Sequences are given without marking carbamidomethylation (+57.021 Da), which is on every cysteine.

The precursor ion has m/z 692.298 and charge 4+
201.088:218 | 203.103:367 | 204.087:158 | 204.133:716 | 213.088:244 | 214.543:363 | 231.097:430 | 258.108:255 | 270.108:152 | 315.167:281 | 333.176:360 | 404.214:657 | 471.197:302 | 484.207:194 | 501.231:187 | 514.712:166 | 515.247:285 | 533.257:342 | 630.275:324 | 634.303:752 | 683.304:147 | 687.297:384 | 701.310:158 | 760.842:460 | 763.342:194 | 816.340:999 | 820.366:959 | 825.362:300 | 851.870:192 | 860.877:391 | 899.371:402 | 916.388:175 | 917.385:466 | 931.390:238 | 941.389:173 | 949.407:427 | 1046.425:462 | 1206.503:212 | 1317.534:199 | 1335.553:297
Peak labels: 204.133 is y2; 333.176 is y3; 404.214 is y4; 533.257 is y5; 634.303 is y6; 763.342 is y7; 820.366 is y8; 949.407 is y9; 1206.503 is y11; 1335.553 is y12; 760.842 is y14(2+); 825.362 is y15(2+); 860.877 is y16(2+); 501.231 is b4; 630.275 is b5; 687.297 is b6; 816.340 is b7; 917.385 is b8; 1046.425 is b9; 315.167 is y3-18; 515.247 is y5-18; 931.390 is y9-18; 1317.534 is y12-18; 851.870 is y16-18(2+); 916.388 is y17-18(2+); 484.207 is b4-17; 899.371 is b8-18; 514.712 is b9-18(2+); 201.088 is EA internal; 203.103 is ET-28 internal; 213.088 is ET-18 internal; 231.097 is ET internal; 258.108 is EQ internal
Possible peptides:
  KDEQEGETEAEGKEEQEGETEAEGK, 99%
PTMs: none; Elemental formula: C109H172N30O54; Bond coverage: 18 of 24; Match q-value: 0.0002; From protein: Sodium/potassium/calcium exchanger 1 (Slc24a1, Q91WD8); Neutral mass: 2765.163 Da

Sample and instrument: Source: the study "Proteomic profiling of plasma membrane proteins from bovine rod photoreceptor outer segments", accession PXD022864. The study covers Bos taurus and Mus musculus. For digestion, trypsin was used. Mass spectrometer Q Exactive HF, fragmentation HCD.